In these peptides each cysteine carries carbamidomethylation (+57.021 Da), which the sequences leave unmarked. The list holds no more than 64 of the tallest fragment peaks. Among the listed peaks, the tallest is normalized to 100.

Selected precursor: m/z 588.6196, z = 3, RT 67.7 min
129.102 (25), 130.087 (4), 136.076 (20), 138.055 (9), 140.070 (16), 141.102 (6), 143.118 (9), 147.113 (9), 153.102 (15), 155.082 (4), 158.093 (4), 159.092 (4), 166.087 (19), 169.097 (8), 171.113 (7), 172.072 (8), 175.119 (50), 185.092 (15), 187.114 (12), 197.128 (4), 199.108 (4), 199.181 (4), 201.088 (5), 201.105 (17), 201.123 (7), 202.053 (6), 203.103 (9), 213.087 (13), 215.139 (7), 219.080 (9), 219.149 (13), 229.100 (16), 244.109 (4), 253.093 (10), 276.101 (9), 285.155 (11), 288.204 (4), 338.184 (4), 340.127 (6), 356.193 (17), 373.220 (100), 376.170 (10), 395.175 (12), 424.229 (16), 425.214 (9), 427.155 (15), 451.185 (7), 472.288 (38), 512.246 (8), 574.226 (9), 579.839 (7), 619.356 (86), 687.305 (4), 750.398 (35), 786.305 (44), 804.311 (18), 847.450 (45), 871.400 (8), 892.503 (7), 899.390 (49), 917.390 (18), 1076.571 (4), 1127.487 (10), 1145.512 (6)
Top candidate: ETFSSHDIPMFVPTR (50%) / ETFSSHDLPMFVPTR (50%)
The I/L forms fit the peaks equally well.
Ions assigned for the leading candidate:
175.119 y(1)
373.220 y(3)
187.114 y(3)^2
472.288 y(4)
619.356 y(5)
750.398 y(6)
847.450 y(7)
424.229 y(7)^2
804.311 b(7)
158.093 y(1)-NH3
356.193 y(3)-NH3
213.087 b(2)-H2O
786.305 b(7)-H2O
899.390 b(8)-H2O
1127.487 b(10)-H2O
203.103 a(2)
171.113 int PT-CO
197.128 int VP
199.108 int PT
201.105 int PM-CO
229.100 int PM
253.093 int HD
340.127 int SHD
376.170 int PMF
427.155 int SSHD

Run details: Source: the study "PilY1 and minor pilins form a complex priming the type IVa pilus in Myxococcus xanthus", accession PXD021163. This one is from Myxococcus xanthus DK 1622. Conditions of this sample: strain: DK1622 derivative. The peptides result from digestion with trypsin. Instrument: Q Exactive.